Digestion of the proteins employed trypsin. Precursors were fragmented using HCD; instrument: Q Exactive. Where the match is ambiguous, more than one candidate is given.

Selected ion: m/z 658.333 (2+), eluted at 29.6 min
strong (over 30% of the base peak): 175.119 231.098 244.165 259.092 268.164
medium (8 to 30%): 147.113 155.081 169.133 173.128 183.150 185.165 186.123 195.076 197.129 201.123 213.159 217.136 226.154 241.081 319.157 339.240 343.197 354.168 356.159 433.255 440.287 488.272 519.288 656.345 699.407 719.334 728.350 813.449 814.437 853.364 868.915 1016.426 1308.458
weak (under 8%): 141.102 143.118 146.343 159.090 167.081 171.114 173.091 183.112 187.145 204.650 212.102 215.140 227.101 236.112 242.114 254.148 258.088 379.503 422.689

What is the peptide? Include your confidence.
EELMNSTAPVPK
Confidence: secure, 99%

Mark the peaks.
147.113	y1+
226.154	y2-H2O+
231.098	a2+
241.081	b2-H2O+
244.165	y2+
259.092	b2+
268.164	internal-APV
354.168	b3-H2O+
440.287	y4+
699.407	y7+
813.449	y8+

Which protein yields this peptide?
Transaldolase (MMYC01_207653, A0A175VW03), residues 254 to 265.